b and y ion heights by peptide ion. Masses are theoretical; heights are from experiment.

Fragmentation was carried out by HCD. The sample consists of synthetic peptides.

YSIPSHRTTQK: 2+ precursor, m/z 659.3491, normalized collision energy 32
147.113;4%(y(1)) 251.103;21%(b(2)) 275.171;2%(y(2)) 376.219;1%(y(3)) 385.717;3%(y(6)++) 429.233;4%(y(7)++) 461.239;1%(b(4)) 477.267;1%(y(4)) 477.759;100%(y(8)++) 534.301;14%(y(9)++)
577.817;7%(y(10)++) 586.296;3%(b(10)++) 633.368;4%(y(5)) 770.427;5%(y(6)) 841.432;1%(b(7)) 857.459;8%(y(7)) 954.512;89%(y(8)) 1043.527;2%(b(9)) 1067.596;2%(y(9)) 1154.628;2%(y(10))
1171.585;2%(b(10))

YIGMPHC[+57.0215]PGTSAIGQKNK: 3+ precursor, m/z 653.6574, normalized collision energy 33
147.113;10%(y(1)) 261.156;16%(y(2)) 277.155;31%(b(2)) 287.669;2%(y(5)++) 334.176;51%(b(3)) 344.211;5%(y(6)++) 389.251;8%(y(3)) 423.246;4%(y(8)++) 507.220;2%(b(9)++) 517.309;5%(y(4))
550.807;6%(y(11)++) 574.331;43%(y(5)) 630.822;16%(y(12)++) 687.415;16%(y(6)) 699.351;16%(y(13)++) 747.878;100%(y(14)++) 758.452;11%(y(7)) 813.398;2%(y(15)++) 841.909;75%(y(16)++) 845.484;12%(y(8))
859.359;2%(b(7)) 898.451;16%(y(17)++) 946.532;2%(y(9)) 1003.553;6%(y(10)) 1100.606;83%(y(11)) 1260.636;24%(y(12)) 1272.550;2%(b(12)) 1397.695;2%(y(13))

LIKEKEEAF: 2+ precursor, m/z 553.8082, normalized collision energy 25
166.086;25%(y(1)) 227.175;34%(b(2)) 237.123;15%(y(2)) 355.270;2%(b(3)) 366.166;2%(y(3)) 435.750;6%(b(7)++) 440.724;100%(y(7)++) 471.269;50%(b(8)++) 484.313;6%(b(4)) 495.209;2%(y(4))
497.266;29%(y(8)++) 612.408;3%(b(5)) 623.304;9%(y(5)) 741.451;3%(b(6)) 752.346;26%(y(6)) 870.493;10%(b(7)) 880.441;96%(y(7)) 941.530;13%(b(8)) 993.525;5%(y(8))

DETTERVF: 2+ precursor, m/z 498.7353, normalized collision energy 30
166.086;26%(y(1)) 245.077;53%(b(2)) 265.155;3%(y(2)) 326.177;3%(y(5)++) 346.124;7%(b(3)) 366.662;2%(b(6)++) 376.701;3%(y(6)++) 421.256;12%(y(3)) 550.298;28%(y(4)) 651.346;56%(y(5))
732.316;9%(b(6)) 752.394;100%(y(6)) 831.384;6%(b(7))

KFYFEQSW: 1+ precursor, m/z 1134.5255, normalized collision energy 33
205.097;41%(y(1)) 276.171;31%(b(2)) 292.129;40%(y(2)) 420.188;26%(y(3)) 439.234;85%(b(3)) 549.230;5%(y(4)) 586.302;81%(b(4)) 715.345;100%(b(5)) 843.404;59%(b(6)) 859.362;8%(y(6))
930.436;41%(b(7))

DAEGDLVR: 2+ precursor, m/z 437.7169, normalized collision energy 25
175.119;14%(y(1)) 187.071;61%(b(2)) 274.187;15%(y(2)) 316.114;11%(b(3)) 344.685;3%(y(6)++) 373.135;1%(b(4)) 380.203;4%(y(7)++) 387.271;15%(y(3)) 488.162;1%(b(5)) 502.298;11%(y(4))
559.320;100%(y(5)) 688.362;95%(y(6)) 759.400;1%(y(7))

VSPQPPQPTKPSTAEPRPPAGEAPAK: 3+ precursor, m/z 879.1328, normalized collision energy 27
147.113;4%(y(1)) 187.108;2%(b(2)) 315.203;13%(y(3)) 386.240;13%(y(4)) 412.219;13%(b(4)) 509.272;6%(b(5)) 545.804;28%(y(11)++) 734.383;4%(b(7)) 788.410;6%(y(16)++) 837.446;2%(y(9))
951.508;21%(y(19)++) 1032.547;2%(b(20)++) 1064.063;21%(y(21)++) 1090.600;4%(y(11)) 1112.590;100%(y(22)++) 1125.579;6%(b(22)++) 1161.098;11%(b(23)++) 1225.145;4%(y(24)++) 1245.143;4%(b(25)++) 1545.791;4%(b(15))
1575.812;2%(y(16))

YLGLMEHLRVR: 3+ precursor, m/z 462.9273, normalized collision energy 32
175.119;6%(y(1)) 277.155;4%(b(2)) 334.176;1%(b(3)) 340.719;8%(y(5)++) 405.241;2%(y(6)++) 470.761;8%(y(7)++) 527.303;4%(y(8)++) 555.814;100%(y(9)++) 612.356;28%(y(10)++)

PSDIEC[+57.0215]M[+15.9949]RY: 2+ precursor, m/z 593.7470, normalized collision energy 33
182.081;4%(y(1)) 185.092;42%(b(2)) 300.119;100%(b(3)) 338.182;7%(y(2)) 413.203;13%(b(4)) 485.218;6%(y(3)) 503.210;6%(b(8)++) 542.246;9%(b(5)) 645.248;35%(y(4)) 774.291;61%(y(5))
887.375;33%(y(6)) 1002.402;48%(y(7)) 1089.434;94%(y(8))

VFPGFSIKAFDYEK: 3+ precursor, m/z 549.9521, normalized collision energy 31
147.113;9%(y(1)) 247.144;15%(b(2)) 276.155;3%(y(2)) 439.219;10%(y(3)) 450.727;1%(y(7)++) 474.271;3%(b(9)++) 550.785;3%(y(9)++) 554.246;4%(y(4)) 624.319;6%(y(10)++) 652.830;16%(y(11)++)
701.356;100%(y(12)++) 772.351;12%(y(6)) 774.890;5%(y(13)++) 900.446;9%(y(7)) 1013.530;3%(y(8)) 1100.562;4%(y(9)) 1304.652;3%(y(11))